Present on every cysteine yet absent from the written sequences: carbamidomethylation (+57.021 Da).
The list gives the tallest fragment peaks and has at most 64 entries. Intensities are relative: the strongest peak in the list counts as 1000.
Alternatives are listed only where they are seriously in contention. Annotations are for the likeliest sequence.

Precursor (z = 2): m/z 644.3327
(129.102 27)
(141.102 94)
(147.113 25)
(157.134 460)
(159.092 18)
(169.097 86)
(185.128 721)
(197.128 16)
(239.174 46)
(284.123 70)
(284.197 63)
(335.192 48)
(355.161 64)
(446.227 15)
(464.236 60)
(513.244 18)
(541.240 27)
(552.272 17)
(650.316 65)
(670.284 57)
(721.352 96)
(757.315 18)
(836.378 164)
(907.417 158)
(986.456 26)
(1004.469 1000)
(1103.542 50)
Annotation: 129.102 is y1-H2O, 141.102 is int PA-CO, 147.113 is y1, 157.134 is a2, 159.092 is W immonium, 169.097 is int PA, 185.128 is b2, 197.128 is int VP, 284.123 is int PAD, 284.197 is b3, 335.192 is y3, 355.161 is int PADA, 446.227 is y4-H2O, 464.236 is y4, 541.240 is int PADAW, 552.272 is y10++, 650.316 is y5, 670.284 is int PADAWE, 721.352 is y6, 836.378 is y7, 907.417 is y8, 986.456 is y9-H2O, 1004.469 is y9, 1103.542 is y10
Suggested sequence: AIVPADAWESTK
ID confidence: 0.99
Not ruled out: n/a
Modifications: none | Monoisotopic mass: 1286.6507 Da | Mass error: +0.1 ppm | Explained intensity: 98% | Bonds covered: 9 of 11 | Protein: Nitroreductase domain-containing protein (BJF96_g9253, A0A2J8DG38) | Protein positions: 77-88 | Species: Verticillium dahliae | Measured neutral mass: 1286.651 Da

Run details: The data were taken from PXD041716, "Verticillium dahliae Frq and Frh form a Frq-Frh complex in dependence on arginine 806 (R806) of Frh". The sample was obtained from Verticillium dahliae JR2. Recorded for this sample: strain: JR2; material: mycelium; medium: simulated xylem medium; time: 2 days; extract: GFP pull-down eluate. enzyme=trypsin. Data acquired on Q Exactive HF. Multiply charged fragments may be listed at their singly charged m/z, since the data were charge-deconvoluted.